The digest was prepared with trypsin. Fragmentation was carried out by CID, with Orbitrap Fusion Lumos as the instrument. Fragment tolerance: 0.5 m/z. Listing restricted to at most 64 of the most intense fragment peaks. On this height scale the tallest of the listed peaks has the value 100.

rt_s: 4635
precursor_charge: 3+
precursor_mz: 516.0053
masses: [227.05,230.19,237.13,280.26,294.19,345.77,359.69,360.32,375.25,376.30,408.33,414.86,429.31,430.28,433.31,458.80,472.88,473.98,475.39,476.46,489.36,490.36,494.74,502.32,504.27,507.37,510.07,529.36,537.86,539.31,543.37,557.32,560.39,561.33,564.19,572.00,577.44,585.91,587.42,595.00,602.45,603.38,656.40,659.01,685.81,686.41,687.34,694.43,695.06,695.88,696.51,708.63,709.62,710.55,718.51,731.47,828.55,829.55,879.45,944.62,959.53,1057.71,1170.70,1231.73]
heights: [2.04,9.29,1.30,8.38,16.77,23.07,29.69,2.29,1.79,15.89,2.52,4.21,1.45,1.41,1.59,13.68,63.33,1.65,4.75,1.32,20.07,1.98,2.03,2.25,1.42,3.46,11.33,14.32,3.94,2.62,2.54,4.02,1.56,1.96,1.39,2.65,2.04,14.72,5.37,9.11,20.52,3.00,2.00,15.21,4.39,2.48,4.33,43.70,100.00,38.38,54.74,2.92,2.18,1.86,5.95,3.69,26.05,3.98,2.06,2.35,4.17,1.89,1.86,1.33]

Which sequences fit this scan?
- (+229.16)-K(+229.16)MPEILK(+229.16) - high

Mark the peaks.
mz,ion
376.30,y1
489.36,y2
602.45,y3
731.47,y4
828.55,y5
414.86,y5++
959.53,y6
587.42,b1
294.19,b1++
718.51,b2
359.69,b2++
408.33,b3++
944.62,b4
472.88,b4++
1057.71,b5
529.36,b5++
1170.70,b6
585.91,b6++
510.07,p-H2O+++
490.36,y2 iso1
603.38,y3 iso1
829.55,y5 iso1

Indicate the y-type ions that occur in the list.
y1, y2, y3, y4, y5 and y6.

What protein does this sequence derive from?
Sororin (CDCA5, Q96FF9), residues 221 to 227.